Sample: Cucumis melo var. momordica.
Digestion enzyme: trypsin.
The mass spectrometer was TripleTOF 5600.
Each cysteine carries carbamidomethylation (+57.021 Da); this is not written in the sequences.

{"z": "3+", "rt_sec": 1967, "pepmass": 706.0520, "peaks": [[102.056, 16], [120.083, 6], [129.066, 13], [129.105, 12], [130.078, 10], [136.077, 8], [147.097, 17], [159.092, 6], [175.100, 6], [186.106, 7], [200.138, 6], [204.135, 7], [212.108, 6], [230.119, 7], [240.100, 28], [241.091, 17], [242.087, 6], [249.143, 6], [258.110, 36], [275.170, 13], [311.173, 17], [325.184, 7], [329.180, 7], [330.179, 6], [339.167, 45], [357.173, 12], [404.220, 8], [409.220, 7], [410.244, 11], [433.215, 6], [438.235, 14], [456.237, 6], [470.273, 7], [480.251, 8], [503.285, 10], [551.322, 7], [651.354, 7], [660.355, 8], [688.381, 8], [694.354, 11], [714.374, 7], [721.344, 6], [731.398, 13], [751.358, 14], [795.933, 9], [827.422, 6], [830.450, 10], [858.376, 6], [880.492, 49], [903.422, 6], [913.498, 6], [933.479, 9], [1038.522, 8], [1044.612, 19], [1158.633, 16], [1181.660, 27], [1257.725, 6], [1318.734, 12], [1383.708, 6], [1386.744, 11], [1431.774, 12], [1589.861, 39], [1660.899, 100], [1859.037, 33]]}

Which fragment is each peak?
y16 at 1660.899; y17++ at 880.492; b3-H2O at 339.167; y15 at 1589.861; b2 at 258.110; y18 at 1859.037; b2-H2O at 240.100; y11 at 1181.660; y10 at 1044.612; a1 at 102.056; b4-H2O at 438.235; y3 at 275.170; internal AG at 129.066; y7 at 731.398; y12 at 1318.734; b3 at 357.173; y13 at 1431.774; y5 at 503.285; y8 at 830.450; y4 at 404.220; internal GTLH at 409.220; y2 at 204.135; a3 at 329.180; y12-NH3++ at 651.354; y7-NH3 at 714.374; y9-H2O at 913.498; b4 at 456.237

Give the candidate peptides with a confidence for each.
EQVVAGTLHHLTVEVVEAGK
Confidence: 99%
Also possible: none in contention